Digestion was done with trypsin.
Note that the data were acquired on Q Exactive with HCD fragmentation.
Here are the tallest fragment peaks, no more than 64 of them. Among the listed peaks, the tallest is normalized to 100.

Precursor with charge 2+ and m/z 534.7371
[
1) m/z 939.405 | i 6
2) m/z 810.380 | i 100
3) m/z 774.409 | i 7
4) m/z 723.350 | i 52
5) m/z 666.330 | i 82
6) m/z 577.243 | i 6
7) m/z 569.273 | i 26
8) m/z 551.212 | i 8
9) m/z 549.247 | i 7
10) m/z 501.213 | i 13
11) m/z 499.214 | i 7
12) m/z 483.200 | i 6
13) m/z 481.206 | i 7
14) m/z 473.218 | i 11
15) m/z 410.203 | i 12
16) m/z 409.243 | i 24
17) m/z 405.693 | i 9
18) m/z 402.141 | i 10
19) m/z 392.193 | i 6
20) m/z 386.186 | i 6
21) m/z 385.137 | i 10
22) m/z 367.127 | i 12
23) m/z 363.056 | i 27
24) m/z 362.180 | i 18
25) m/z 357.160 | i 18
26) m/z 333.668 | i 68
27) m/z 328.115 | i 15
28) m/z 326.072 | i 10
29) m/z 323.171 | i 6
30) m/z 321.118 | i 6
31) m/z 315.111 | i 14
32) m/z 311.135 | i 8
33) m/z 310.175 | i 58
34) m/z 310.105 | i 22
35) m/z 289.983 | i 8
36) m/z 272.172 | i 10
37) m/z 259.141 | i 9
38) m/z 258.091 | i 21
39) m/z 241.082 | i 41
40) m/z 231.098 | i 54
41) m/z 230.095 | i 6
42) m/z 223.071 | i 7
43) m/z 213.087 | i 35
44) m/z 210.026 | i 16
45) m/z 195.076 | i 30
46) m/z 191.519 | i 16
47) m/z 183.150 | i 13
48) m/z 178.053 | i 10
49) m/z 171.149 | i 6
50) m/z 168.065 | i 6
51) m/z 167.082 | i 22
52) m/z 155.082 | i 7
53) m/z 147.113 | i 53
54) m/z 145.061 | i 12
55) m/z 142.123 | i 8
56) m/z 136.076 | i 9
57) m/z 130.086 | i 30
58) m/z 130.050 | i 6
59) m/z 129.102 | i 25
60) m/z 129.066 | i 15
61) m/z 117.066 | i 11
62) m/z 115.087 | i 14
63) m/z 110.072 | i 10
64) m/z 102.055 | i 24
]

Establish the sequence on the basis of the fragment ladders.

With m/z 534.7371 and charge 2+, the precursor has a neutral mass of 1067.460 Da.

Start at 19.018 (water plus a proton) and follow the y series from the C-terminus:
y1 147.113: +128.095 = K
y2 310.175: +163.062 = Y
y3 409.243: +99.068 = V
y4 569.273: +160.030 = C(+57.02)
y5 666.330: +97.057 = P
y6 723.350: +57.020 = G
y7 810.380: +87.030 = S
MH+ minus the last y ion: 258.09 = a gap consistent with E + E

Reading, N- to C-terminus: [gap 258.09]SGPC[+57.0215]VYK (unresolved stretches are given as masses).

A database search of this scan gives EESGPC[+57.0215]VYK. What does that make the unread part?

- EE: calculated 258.085, observed 258.09
The peptide's calculated mass is 1067.459 Da.

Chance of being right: 99%
Identified fragments: 102.055 -> a1, 117.066 -> int(SG-CO), 129.102 -> y1-H2O, 130.086 -> y1-NH3, 136.076 -> imm(Y), 145.061 -> int(SG), 147.113 -> y1, 155.082 -> int(GP), 230.095 -> int(PC[+57.0215]-CO), 231.098 -> a2, 241.082 -> b2-H2O, 258.091 -> int(PC[+57.0215]), 310.175 -> y2, 315.111 -> int(GPC[+57.0215]), 328.115 -> b3-H2O, 333.668 -> y5²⁺, 357.160 -> int(PC[+57.0215]V), 362.180 -> y6²⁺, 385.137 -> b4-H2O, 402.141 -> int(SGPC[+57.0215]), 405.693 -> y7²⁺, 409.243 -> y3, 569.273 -> y4, 666.330 -> y5, 723.350 -> y6, 810.380 -> y7